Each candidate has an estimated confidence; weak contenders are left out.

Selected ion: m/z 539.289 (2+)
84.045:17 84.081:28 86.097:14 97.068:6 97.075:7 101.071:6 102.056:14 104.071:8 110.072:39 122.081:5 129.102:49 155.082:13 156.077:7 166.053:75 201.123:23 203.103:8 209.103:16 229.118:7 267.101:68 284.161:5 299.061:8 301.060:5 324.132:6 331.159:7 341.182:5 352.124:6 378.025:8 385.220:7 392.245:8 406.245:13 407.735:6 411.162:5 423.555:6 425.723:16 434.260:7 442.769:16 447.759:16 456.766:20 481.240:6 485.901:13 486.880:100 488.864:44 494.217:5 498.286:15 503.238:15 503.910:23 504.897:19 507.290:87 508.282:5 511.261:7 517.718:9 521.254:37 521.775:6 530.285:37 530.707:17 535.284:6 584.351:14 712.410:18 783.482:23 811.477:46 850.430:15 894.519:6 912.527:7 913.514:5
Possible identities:
1) VERAKQVTM(+15.99): 0.99
Modified residues: oxidation on M9
Molecular formula: C44H80N14O15S
Theoretical neutral mass: 1076.5648 Da
Intensity explained: 47%
Bond coverage: 6 of 8
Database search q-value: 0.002
Matched peaks: y1 at 166.053 | y2 at 267.101 | b2 at 229.118 | b3 at 385.220 | b5 at 584.351 | b6 at 712.410 | b7 at 811.477 | b7 2+ at 406.245 | b8 at 912.527 | b8 2+ at 456.766 | y2-CH4SO at 203.103 | y8-NH3 2+ at 481.240 | b8-H2O at 894.519 | b8-H2O 2+ at 447.759 | a2 at 201.123 | a7 at 783.482 | prec-CH4SO 2+ at 507.290 | prec-H2O 2+ at 530.285 | immonium E-H2O at 84.045 | immonium K-NH3 at 84.081 | immonium Q at 101.071 | immonium E at 102.056

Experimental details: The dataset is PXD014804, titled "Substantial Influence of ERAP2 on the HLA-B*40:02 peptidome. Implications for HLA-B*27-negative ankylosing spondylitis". The sample material stems from Homo sapiens. Sample details: strain: HMy2.C1R transfected with HLA-B*40:02; material: B lymphoblastoid cells; extract: HLA class I-bound peptides (W6/32 immunoaffinity, acid elution). Which protease was used? None; the peptides were measured undigested. How were the spectra acquired? On Q Exactive, using HCD.